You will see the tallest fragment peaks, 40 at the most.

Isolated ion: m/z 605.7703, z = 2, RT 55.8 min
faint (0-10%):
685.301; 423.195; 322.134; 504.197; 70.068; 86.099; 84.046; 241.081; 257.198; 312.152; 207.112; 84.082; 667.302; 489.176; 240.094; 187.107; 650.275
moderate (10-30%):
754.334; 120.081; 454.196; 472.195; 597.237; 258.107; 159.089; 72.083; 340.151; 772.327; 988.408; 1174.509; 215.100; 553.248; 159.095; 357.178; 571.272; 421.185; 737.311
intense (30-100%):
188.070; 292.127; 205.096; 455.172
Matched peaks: 205.096 (y1), 292.127 (y2), 258.107 (b2), 357.178 (b3), 472.195 (b4), 571.272 (b5), 685.301 (b6), 421.185 (y3-H2O), 240.094 (b2-H2O), 241.081 (b2-NH3), 340.151 (b3-NH3), 454.196 (b4-H2O), 455.172 (b4-NH3), 553.248 (b5-H2O), 667.302 (b6-H2O), 754.334 (b7-H2O), 187.107 (int VD-CO), 215.100 (int VD), 72.083 (immonium V), 120.081 (immonium F), 159.089 (immonium W)
Sequence: QEVDVNSFSW
Confidence in the match: 99%
PTMs: none
Precursor error: -3.4 ppm
Explained intensity: 61%
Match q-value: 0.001
Source protein: PAS domain-containing serine/threonine-protein kinase (PASK, Q96RG2)
Protein's organism: Homo sapiens
Measured neutral mass: 1209.526 Da

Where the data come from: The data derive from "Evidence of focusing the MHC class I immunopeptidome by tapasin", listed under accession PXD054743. Organism of origin: Homo sapiens. Conditions of this sample: strain: LCL 721.220; material: B-lymphoblast cell line; genotype: HLA-B*44:02 with tapasin; extract: MHC class I immunoaffinity purified peptides, acid eluted; fraction: 3. Undigested sample; no protease applied. Instrument | TripleTOF 5600.